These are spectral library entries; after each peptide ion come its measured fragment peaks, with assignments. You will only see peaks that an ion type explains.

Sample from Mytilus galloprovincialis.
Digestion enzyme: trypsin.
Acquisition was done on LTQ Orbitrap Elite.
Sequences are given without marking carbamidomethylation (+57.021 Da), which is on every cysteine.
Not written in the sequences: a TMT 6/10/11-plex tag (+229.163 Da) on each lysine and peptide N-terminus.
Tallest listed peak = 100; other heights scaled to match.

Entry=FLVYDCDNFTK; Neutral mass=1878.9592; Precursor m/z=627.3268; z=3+
mass/charge | rel_int | ion
----- | ----- | -----
120.08 | 19.2 | imm F
136.08 | 43.3 | imm Y
230.17 | 39.2 | intact tag
376.28 | 34.8 | y1
377.24 | 16.8 | b1
462.33 | 10.3 | a2
477.32 | 36.6 | y2
490.32 | 52.8 | b2
589.39 | 100.0 | b3
867.48 | 23.8 | b5
//
Certainty: 99%

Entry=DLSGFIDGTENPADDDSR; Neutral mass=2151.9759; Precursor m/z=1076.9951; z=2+
mass/charge | rel_int | ion
----- | ----- | -----
230.17 | 42.5 | intact tag
262.15 | 100.0 | y2
345.20 | 64.5 | b1
377.18 | 24.4 | y3
458.28 | 24.1 | b2
492.21 | 47.3 | y4
602.34 | 31.8 | b4
749.40 | 66.9 | b5
775.32 | 40.7 | y7
862.48 | 32.8 | b6
977.51 | 40.9 | b7
1176.47 | 92.9 | y11
//
Certainty: 99%

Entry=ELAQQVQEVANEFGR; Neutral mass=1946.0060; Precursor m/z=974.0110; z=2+
mass/charge | rel_int | ion
----- | ----- | -----
175.12 | 37.0 | y1
230.17 | 100.0 | intact tag
331.22 | 35.9 | a1
359.21 | 76.4 | b1
472.30 | 43.9 | b2
543.33 | 46.0 | b3
671.39 | 43.1 | b4
799.45 | 49.9 | b5
898.52 | 30.0 | b6
1032.46 | 25.4 | y9-17
1049.49 | 29.6 | y9
1148.57 | 37.3 | y10
1276.62 | 37.3 | y11
1404.68 | 45.0 | y12
1475.73 | 98.4 | y13
1588.81 | 42.2 | y14
//
Certainty: 99%